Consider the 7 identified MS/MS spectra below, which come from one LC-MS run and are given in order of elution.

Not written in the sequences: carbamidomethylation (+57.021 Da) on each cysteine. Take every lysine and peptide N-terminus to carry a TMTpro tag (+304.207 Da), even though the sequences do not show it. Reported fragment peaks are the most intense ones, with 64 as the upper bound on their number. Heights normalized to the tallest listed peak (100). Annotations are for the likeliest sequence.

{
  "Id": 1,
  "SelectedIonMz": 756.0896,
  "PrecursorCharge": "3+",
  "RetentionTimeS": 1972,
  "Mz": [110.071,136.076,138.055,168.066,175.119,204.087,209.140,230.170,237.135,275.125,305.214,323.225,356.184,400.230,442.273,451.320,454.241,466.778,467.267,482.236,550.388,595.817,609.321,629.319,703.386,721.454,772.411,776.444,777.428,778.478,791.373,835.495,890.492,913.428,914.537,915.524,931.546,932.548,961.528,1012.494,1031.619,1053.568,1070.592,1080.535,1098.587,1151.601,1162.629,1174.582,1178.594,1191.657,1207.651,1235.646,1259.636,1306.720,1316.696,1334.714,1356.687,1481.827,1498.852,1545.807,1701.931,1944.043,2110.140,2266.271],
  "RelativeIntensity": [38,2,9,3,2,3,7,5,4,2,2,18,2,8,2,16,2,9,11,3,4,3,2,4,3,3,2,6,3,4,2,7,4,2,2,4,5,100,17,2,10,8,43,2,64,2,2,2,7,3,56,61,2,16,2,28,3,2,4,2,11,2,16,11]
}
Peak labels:
  110.071 imm. H
  209.140 int(HV-CO)
  237.135 int(HV)
  275.125 int(HH)
  305.214 intact tag
  451.320 y1
  466.778 y7^2
  482.236 int(PGGGNV)
  550.388 y2
  609.321 b9-H2O^2
  721.454 y4
  776.444 b5
  778.478 y5
  835.495 y6
  890.492 b6
  915.524 y7-NH3
  932.548 y7
  961.528 b7
  1031.619 y8
  1070.592 a8
  1098.587 b8
  1207.651 a9
  1235.646 b9
  1306.720 a10
  1316.696 b10-H2O
  1334.714 b10
  1545.807 b13
ID: VGSLDNAHHVPGGGNVK [secure, 99%]
Mods: only the fixed ones
Chemical formula: C86[13C]14H162N26[15N]4O29
Calculated monoisotopic mass: 2265.2475 Da
Bonds covered: 11 of 16
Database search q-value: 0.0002
Protein: Microtubule-associated protein 2 (Map2, P15146)
Observed mass: 2265.247 Da

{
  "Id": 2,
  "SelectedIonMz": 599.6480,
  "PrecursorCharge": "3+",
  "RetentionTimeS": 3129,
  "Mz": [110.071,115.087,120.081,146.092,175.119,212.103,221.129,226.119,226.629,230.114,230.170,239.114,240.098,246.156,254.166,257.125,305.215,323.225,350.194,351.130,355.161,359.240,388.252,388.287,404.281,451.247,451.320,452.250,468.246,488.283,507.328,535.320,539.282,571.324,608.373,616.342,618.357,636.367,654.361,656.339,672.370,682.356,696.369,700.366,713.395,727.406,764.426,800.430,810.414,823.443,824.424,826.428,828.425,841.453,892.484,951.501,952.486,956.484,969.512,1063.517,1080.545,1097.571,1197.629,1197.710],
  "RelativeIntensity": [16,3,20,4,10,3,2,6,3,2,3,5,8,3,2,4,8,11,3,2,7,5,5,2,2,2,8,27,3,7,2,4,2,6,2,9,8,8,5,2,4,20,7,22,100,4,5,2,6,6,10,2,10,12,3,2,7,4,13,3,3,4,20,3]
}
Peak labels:
  120.081 imm. F
  175.119 y1
  212.103 int(TQ-H2O)
  226.119 int(QP)
  230.114 int(TQ)
  246.156 y2
  257.125 int(QQ)
  305.215 intact tag
  355.161 int(PQE)
  359.240 y3
  452.250 b1
  468.246 int(PQEL)
  488.283 y4
  535.320 b2-CH4SO
  539.282 int(PQELA)
  571.324 a2
  616.342 y5
  636.367 b3-CH4SO
  672.370 a3
  682.356 b3-H2O
  696.369 y6-NH3
  700.366 b3
  713.395 y6
  764.426 b4-CH4SO
  800.430 a4
  810.414 b4-H2O
  823.443 y7-H2O
  824.424 y7-NH3
  828.425 b4
  841.453 y7
  892.484 b5-CH4SO
  951.501 y8-H2O
  952.486 y8-NH3
  956.484 b5
  969.512 y8
  1080.545 y9-NH3
  1097.571 y9
ID: M(ox)FTQQQPQELAR [secure, 99%]
Mods: oxidation on M1
Chemical formula: C71[13C]7H126N20[15N]2O24S
Calculated monoisotopic mass: 1795.9212 Da
Bonds covered: 10 of 11
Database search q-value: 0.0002
Protein: Potassium channel tetramerization domain containing 12 (Kctd12, A0A8I5Y7I2)
Observed mass: 1795.922 Da

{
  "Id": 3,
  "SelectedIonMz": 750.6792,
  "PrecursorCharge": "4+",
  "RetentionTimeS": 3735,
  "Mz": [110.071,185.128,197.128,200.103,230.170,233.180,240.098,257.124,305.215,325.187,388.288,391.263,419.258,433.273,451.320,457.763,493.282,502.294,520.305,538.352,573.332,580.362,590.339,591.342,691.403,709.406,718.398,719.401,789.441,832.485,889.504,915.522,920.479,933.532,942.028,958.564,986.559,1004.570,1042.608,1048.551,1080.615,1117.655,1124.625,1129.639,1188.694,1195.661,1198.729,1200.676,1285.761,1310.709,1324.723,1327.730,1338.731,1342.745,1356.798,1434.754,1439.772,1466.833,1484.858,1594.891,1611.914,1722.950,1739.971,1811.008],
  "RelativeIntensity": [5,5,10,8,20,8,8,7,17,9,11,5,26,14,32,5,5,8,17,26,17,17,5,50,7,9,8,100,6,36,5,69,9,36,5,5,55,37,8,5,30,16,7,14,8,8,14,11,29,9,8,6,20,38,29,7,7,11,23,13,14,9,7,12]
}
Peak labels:
  185.128 int(AL)
  200.103 int(AQ)
  257.124 int(QQ)
  305.215 intact tag
  433.273 b1
  451.320 y1
  502.294 b2-H2O
  520.305 b2
  573.332 b3-H2O
  580.362 y2
  591.342 b3
  691.403 a4
  709.406 y3
  719.401 b4
  832.485 b5
  915.522 b6-H2O
  933.532 b6
  942.028 y12^2
  986.559 b7-H2O
  1004.570 b7
  1117.655 b8
  1188.694 b9
  1198.729 y5
  1285.761 y6
  1356.798 y7
  1484.858 y8
  1594.891 y9-H2O
  1722.950 y10-H2O
ID: QSAQLTALAAQQQASGKEEK [secure, 99%]
Mods: only the fixed ones
Chemical formula: C110[13C]21H222N30[15N]6O42
Calculated monoisotopic mass: 2998.6869 Da
Bonds covered: 16 of 19
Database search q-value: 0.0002
Protein: Synapse-associated protein 1 (Syap1, A6K2N4)
Observed mass: 2998.688 Da

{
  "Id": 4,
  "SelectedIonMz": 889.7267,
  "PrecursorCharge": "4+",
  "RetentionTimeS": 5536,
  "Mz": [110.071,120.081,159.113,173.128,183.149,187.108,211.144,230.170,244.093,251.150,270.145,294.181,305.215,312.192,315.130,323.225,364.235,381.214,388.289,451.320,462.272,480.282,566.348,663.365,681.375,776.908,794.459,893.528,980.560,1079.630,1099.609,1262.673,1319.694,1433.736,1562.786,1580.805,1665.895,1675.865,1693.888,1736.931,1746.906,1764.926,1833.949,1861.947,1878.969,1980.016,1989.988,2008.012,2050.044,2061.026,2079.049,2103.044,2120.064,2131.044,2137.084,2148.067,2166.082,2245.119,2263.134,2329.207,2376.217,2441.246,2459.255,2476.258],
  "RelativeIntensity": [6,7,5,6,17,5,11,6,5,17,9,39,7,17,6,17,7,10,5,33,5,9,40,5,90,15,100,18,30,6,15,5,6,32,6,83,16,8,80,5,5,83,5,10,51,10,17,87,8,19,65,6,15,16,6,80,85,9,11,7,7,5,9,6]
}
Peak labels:
  110.071 imm. H
  120.081 imm. F
  159.113 int(VS-CO)
  183.149 int(PL-CO)
  187.108 int(VS)
  211.144 int(PL)
  244.093 int(NE)
  251.150 int(HL)
  294.181 int(PLT-H2O)
  305.215 intact tag
  312.192 int(PLT)
  315.130 int(ANE)
  451.320 y1
  566.348 y2
  663.365 y3-H2O
  681.375 y3
  794.459 y4
  893.528 y5
  980.560 y6
  1079.630 y7
  1099.609 b7
  1262.673 b8
  1319.694 b9
  1433.736 b10
  1562.786 b11-H2O
  1580.805 b11
  1665.895 a12
  1675.865 b12-H2O
  1693.888 b12
  1736.931 a13
  1746.906 b13-H2O
  1764.926 b13
  1861.947 b14-NH3
  1878.969 b14
  1980.016 a15
  1989.988 b15-H2O
  2008.012 b15
  2061.026 b16-H2O
  2079.049 b16
  2148.067 b17-H2O
  2166.082 b17
  2245.119 b18-H2O
  2263.134 b18
  2376.217 b19
  2459.255 b20-H2O
ID: LHLQSTDYGNFLANEASPLTVSVIDDK [secure, 98%]
Mods: only the fixed ones
Chemical formula: C146[13C]14H253N35[15N]4O51
Calculated monoisotopic mass: 3554.8754 Da
Bonds covered: 20 of 26
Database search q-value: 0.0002
Protein: ATPase H+ transporting V0 subunit D1 (Atp6v0d1, F7FFW7)
Observed mass: 3554.878 Da

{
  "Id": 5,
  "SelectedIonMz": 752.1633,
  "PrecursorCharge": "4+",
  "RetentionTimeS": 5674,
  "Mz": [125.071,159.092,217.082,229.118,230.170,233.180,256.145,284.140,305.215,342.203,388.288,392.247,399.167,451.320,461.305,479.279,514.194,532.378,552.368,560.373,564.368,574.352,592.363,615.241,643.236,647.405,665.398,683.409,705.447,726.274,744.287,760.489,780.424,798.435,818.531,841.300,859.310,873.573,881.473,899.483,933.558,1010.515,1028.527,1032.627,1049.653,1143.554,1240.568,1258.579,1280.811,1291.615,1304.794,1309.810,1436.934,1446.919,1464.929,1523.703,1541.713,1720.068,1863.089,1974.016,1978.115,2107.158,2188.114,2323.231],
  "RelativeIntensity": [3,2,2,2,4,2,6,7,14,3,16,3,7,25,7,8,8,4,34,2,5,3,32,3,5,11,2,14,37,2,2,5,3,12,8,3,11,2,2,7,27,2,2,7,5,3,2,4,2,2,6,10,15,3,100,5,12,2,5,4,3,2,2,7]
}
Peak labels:
  159.092 imm. W
  217.082 int(TD)
  229.118 int(LD)
  256.145 int(PW-CO)
  284.140 int(PW)
  305.215 intact tag
  342.203 int(LLD)
  392.247 b1
  399.167 int(PWD)
  451.320 y1
  479.279 b2
  514.194 int(PWDD)
  532.378 int(VK)
  552.368 y2
  564.368 a3
  574.352 b3-H2O
  592.363 b3
  643.236 int(PWDDE)
  647.405 int(DVK)
  665.398 y3-H2O
  683.409 y3
  705.447 b4
  744.287 int(PWDDET)
  760.489 int(LDVK)
  780.424 y4-H2O
  798.435 y4
  818.531 b5
  881.473 y5-H2O
  899.483 y5
  933.558 b6
  1010.515 y6-H2O
  1028.527 y6
  1032.627 b7
  1143.554 y7
  1240.568 y8-H2O
  1258.579 y8
  1436.934 a8
  1446.919 b8-H2O
  1464.929 b8
  1523.703 y10-H2O
  1541.713 y10
  1863.089 b11
  1974.016 y11
  1978.115 b12
  2107.158 b13
  2188.114 y13
  2323.231 b15
ID: SSILLDVKPWDDETDMTK [secure, 99%]
Mods: only the fixed ones
Chemical formula: C115[13C]21H220N24[15N]6O42S
Calculated monoisotopic mass: 3004.6249 Da
Bonds covered: 16 of 17
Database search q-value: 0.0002
Protein: Elongation factor 1-beta (Eef1b2, A6IPG1)
Observed mass: 3004.624 Da

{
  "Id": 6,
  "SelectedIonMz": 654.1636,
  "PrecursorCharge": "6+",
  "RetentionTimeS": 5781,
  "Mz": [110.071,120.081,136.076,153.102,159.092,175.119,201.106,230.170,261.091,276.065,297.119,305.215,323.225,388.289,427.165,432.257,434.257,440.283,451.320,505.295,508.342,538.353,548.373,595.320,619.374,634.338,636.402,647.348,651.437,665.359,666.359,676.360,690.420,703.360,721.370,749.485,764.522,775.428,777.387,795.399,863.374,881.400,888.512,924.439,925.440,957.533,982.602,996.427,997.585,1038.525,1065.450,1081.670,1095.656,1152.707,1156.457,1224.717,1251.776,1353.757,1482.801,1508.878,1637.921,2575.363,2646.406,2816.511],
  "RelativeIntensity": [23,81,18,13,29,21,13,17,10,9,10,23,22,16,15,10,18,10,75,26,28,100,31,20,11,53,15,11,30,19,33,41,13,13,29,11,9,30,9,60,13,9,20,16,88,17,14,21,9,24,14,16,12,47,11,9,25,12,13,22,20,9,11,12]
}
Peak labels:
  110.071 imm. H
  120.081 imm. F
  305.215 intact tag
  434.257 b1
  451.320 y1
  505.295 b2
  538.353 y2
  634.338 b3
  651.437 y3
  703.360 b4-H2O
  721.370 b4
  764.522 y4
  881.400 b5
  996.427 b6
  1156.457 b7
ID: EAESCDCLQGFQLTHSLGGGTGSGMGTLLISK [probable, 90%]
Mods: only the fixed ones
Chemical formula: C153[13C]14H273N41[15N]4O56S3
Calculated monoisotopic mass: 3918.9411 Da
Bonds covered: 11 of 31
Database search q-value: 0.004
Observed mass: 3918.938 Da

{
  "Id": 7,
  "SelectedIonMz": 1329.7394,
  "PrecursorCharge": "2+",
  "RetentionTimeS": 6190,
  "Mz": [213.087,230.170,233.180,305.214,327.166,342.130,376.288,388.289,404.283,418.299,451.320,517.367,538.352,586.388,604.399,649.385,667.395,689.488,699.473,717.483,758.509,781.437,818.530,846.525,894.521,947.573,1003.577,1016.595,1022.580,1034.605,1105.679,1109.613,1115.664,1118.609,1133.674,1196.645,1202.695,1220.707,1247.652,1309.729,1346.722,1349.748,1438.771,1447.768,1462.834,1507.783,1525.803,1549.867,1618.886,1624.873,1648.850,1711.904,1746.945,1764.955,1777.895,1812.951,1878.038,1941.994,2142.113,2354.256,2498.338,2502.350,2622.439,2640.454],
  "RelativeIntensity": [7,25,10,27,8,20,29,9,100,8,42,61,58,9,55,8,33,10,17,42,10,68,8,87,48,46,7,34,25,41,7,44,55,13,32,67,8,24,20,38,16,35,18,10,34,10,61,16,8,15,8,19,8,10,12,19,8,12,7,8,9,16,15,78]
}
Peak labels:
  305.214 intact tag
  376.288 a1
  404.283 b1
  451.320 y1
  517.367 b2
  538.352 y2
  586.388 b3-H2O
  604.399 b3
  649.385 y3-H2O
  667.395 y3
  689.488 a4
  699.473 b4-H2O
  717.483 b4
  781.437 y4
  818.530 a5
  846.525 b5
  894.521 y5
  947.573 b6
  1016.595 b7-H2O
  1022.580 y6
  1034.605 b7
  1105.679 a8
  1109.613 y7
  1115.664 b8-H2O
  1133.674 b8
  1196.645 y8
  1202.695 b9-H2O
  1220.707 b9
  1309.729 y9
  1349.748 b10
  1438.771 y10
  1462.834 b11
  1507.783 y11-H2O
  1525.803 y11
  1549.867 b12
  1618.886 b13-H2O
  1624.873 y12
  1711.904 y13
  1746.945 b14-H2O
  1764.955 b14
  1812.951 y14
  1878.038 b15
  1941.994 y15
  2142.113 y17
ID: VLSLETSVSELSSQLNESK [secure, 99%]
Mods: only the fixed ones
Chemical formula: C102[13C]14H198N24[15N]4O41
Calculated monoisotopic mass: 2657.4620 Da
Bonds covered: 18 of 18
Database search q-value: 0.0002
Protein: Early endosome antigen 1 (Eea1, A0A8I6AIN6)
Observed mass: 2657.464 Da

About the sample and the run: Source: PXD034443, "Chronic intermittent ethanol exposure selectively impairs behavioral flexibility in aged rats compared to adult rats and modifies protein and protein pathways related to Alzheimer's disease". Sample from Rattus norvegicus. Sample details: material: hippocampus; time: young adult (8 weeks old at start); tmt mix: ethanol gavage and water gavage rats; fraction: 5. Protein digestion was performed with trypsin. Instrument for these spectra: Q Exactive HF.